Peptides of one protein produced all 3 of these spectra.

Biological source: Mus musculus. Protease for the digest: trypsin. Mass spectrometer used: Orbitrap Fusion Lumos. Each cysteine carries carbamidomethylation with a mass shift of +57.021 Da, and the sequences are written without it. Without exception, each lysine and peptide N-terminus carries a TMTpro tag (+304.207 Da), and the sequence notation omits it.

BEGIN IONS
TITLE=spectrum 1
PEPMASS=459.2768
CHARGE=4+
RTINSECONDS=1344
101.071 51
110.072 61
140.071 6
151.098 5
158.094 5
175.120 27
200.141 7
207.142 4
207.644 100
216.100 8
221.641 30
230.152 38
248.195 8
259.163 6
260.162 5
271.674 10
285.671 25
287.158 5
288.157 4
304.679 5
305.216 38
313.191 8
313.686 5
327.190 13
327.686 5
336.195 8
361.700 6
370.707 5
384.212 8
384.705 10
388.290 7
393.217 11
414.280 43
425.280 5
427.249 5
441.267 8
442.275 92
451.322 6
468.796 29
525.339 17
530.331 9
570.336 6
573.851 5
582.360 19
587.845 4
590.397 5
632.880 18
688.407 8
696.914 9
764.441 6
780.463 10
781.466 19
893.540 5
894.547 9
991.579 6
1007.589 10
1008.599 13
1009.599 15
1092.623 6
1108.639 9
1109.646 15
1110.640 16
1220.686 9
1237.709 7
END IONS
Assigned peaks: 101.071 -> immonium Q, 110.072 -> immonium H, 158.094 -> y1-NH3, 175.120 -> y1, 216.100 -> int(TN), 221.641 -> b1^2, 285.671 -> b2^2, 305.216 -> tag ion, 327.190 -> b3-H2O^2, 327.686 -> b3-NH3^2, 336.195 -> b3^2, 384.212 -> b4-H2O^2, 384.705 -> b4-NH3^2, 393.217 -> b4^2, 414.280 -> a1, 425.280 -> y4^2, 442.275 -> b1, 468.796 -> y5^2, 525.339 -> y6^2, 570.336 -> b2, 573.851 -> y7-NH3^2, 582.360 -> y7^2, 590.397 -> y2-NH3, 632.880 -> y8^2, 688.407 -> y9-NH3^2, 696.914 -> y9^2
ID: HQTNISELKR
Certainty: 99%

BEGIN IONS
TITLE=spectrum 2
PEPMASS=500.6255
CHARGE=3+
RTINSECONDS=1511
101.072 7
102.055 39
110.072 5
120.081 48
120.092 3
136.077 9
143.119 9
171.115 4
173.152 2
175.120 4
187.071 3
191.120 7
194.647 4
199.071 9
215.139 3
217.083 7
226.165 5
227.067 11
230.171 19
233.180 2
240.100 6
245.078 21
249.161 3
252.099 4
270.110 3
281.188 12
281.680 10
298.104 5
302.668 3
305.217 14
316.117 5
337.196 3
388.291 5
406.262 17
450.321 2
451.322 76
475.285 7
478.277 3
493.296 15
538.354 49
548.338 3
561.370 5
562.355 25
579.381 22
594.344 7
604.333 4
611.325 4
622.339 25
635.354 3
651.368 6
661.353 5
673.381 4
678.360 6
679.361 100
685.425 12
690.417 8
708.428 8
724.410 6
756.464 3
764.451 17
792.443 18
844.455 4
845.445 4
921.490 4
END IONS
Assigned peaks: 101.072 -> immonium Q, 102.055 -> immonium E, 143.119 -> int(GL-CO), 171.115 -> int(GL), 187.071 -> int(EG), 199.071 -> int(SE-H2O), 217.083 -> int(SE), 226.165 -> y1^2, 281.680 -> y2-NH3^2, 305.217 -> tag ion, 406.262 -> b1, 451.322 -> y1, 475.285 -> b2-H2O, 493.296 -> b2, 561.370 -> y2-H2O, 562.355 -> y2-NH3, 579.381 -> y2, 594.344 -> a3, 604.333 -> b3-H2O, 622.339 -> b3, 651.368 -> a4, 661.353 -> b4-H2O, 679.361 -> b4, 690.417 -> y3-H2O, 708.428 -> y3, 764.451 -> a5, 792.443 -> b5, 921.490 -> b6
ID: TSEGLEQK
Certainty: 99%

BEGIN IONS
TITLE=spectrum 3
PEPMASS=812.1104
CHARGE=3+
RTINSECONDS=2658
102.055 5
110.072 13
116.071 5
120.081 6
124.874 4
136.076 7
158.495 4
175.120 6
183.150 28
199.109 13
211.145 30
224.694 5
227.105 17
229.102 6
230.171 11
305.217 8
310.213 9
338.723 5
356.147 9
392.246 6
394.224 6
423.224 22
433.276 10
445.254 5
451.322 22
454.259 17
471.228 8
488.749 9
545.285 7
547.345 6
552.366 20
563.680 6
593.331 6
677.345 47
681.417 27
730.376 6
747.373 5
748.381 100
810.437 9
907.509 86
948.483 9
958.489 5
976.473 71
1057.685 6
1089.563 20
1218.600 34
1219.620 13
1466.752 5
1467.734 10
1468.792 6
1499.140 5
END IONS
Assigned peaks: 102.055 -> immonium E, 183.150 -> int(PL-CO), 199.109 -> int(EP-CO), 211.145 -> int(PL), 227.105 -> int(EP), 229.102 -> int(PM), 305.217 -> tag ion, 310.213 -> int(PLV), 356.147 -> int(PEE), 433.276 -> b1, 445.254 -> y5-H2O^2, 451.322 -> y1, 454.259 -> y5^2, 471.228 -> int(PMIE), 545.285 -> b2-NH3, 552.366 -> y2, 677.345 -> b3, 681.417 -> y3, 730.376 -> b4-H2O, 748.381 -> b4, 907.509 -> y5, 948.483 -> a6, 976.473 -> b6, 1089.563 -> b7, 1218.600 -> b8
ID: QEDAPMIEPLVPEETK
Certainty: 99%

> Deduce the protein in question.
Band 4.1-like protein 3 (Epb41l3, Q9WV92).

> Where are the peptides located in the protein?
HQTNISELKR (570-579), QEDAPMIEPLVPEETK (609-624), TSEGLEQK (778-785).

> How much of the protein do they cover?
34 of 929 residues, which is 4%.